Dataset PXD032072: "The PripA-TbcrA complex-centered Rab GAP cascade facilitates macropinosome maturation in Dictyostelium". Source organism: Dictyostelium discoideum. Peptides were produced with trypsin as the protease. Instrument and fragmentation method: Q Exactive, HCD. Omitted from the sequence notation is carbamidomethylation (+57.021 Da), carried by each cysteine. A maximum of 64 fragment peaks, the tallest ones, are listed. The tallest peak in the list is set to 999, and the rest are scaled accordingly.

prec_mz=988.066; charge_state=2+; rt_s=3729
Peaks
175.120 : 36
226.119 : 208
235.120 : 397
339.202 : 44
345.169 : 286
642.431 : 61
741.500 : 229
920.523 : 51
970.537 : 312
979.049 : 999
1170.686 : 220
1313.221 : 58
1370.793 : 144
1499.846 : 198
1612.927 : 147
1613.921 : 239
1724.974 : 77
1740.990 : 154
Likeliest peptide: HPQIETVSNLDVLQILR
Certainty: 99%
Calculated mass: 1974.0898 Da
Bonds covered: 8 of 16
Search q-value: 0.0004
Protein match: Small ribosomal subunit protein eS10 (rps10, O77082)
Measured neutral mass: 1974.117 Da
Matched peaks:
m/z 979.049: parent-18^2
m/z 235.120: b2
m/z 345.169: b3-18
m/z 1613.921: y14+i
m/z 741.500: y6
m/z 1170.686: y10
m/z 226.119: int(PQ)
m/z 1499.846: y13
m/z 1740.990: y15
m/z 1612.927: y14
m/z 1370.793: y12
m/z 642.431: y5
m/z 339.202: int(PQI)
m/z 175.120: y1